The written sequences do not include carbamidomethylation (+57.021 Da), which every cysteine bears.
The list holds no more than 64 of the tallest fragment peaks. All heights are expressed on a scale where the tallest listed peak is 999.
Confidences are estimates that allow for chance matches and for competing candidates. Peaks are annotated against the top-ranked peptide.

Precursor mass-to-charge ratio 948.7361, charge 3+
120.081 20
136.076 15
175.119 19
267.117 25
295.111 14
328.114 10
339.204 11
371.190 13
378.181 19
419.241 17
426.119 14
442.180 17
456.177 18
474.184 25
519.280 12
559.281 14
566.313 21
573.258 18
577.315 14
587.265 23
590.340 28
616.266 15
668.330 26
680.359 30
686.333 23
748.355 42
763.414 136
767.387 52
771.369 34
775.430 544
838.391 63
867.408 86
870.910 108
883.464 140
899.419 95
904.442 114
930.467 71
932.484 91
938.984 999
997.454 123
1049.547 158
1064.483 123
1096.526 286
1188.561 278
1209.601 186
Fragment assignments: {"175.119": "y1", "419.241": "y3", "566.313": "y4", "680.359": "y5", "767.387": "y6", "904.442": "y7", "295.111": "b2", "442.180": "b3", "1188.561": "y11-64", "378.181": "b3-64", "267.117": "a2", "120.081": "F immonium"}
Peptide call: M(+15.99)FFGGDDDFGPFGSVGM(+15.99)GSHSNFPFR, 0.90
Mods: oxidation on M1 and oxidation on M17
Formula: C128H170N32O39S2
Precursor error: +4.2 ppm
Matched intensity: 15%
Cleavages seen: 8 of 25
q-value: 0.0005

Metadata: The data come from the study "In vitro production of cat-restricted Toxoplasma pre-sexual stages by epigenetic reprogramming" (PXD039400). Species in the dataset: Homo sapiens and Toxoplasma gondii RH. Experimental condition: strain: RH AP2XII-1 mAID / AP2XI-2 mAID; material: infected human foreskin fibroblast cells; genotype: AP2XII-1 and AP2XI-2 conditional double knockdown (auxin-inducible degron); treatment: indole-3-acetic acid (AP2 depletion); time: 48 h; medium: DMEM with 10% fetal bovine serum. Peptides were produced with trypsin as the protease. The mass spectrometer used for acquisition was Q Exactive HF.